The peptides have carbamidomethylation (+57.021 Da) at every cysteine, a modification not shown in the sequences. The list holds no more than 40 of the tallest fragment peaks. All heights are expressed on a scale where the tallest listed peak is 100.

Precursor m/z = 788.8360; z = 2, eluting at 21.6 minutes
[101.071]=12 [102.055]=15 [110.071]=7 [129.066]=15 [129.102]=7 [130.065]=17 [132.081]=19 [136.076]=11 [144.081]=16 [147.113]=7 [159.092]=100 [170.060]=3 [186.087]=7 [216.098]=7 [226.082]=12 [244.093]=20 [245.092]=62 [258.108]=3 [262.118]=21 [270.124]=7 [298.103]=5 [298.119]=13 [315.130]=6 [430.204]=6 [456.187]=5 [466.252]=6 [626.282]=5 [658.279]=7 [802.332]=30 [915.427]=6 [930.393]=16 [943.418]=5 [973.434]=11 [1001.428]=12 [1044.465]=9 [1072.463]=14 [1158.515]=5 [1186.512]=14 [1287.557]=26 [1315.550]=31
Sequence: GAEDSRADQAANEWG, 0.99
Modifications: none | Elemental formula: C63H93N21O27 | Calculated mass: 1575.6550 Da | Mass error: +1.6 ppm | Explained intensity: 65% | Observed mass: 1575.657 Da | Termini: one end was not made by the enzyme | Order not shown by the fragments: G1-A2, D4-D8, W14-G15
Identified fragments: 101.071 a(2)+, 102.055 immonium E, 129.066 b(2)+, 159.092 immonium W, 186.087 internal-AN, 216.098 internal-DQ-CO, 244.093 internal-DQ, 258.108 b(3)+, 262.118 y(2)+, 315.130 internal-ADQ, 430.204 internal-DSRA, 658.279 b(13)++, 802.332 b(8)+, 930.393 b(9)+, 973.434 a(10)+, 1001.428 b(10)+, 1044.465 a(11)+, 1072.463 b(11)+, 1158.515 a(12)+, 1186.512 b(12)+, 1287.557 a(13)+, 1315.550 b(13)+

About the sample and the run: The sample derives from Equus caballus. Conditions of this sample: material: synovial fluid; extract: ProteoMiner depleted. Proteolysis was carried out with trypsin. Acquired on Q Exactive.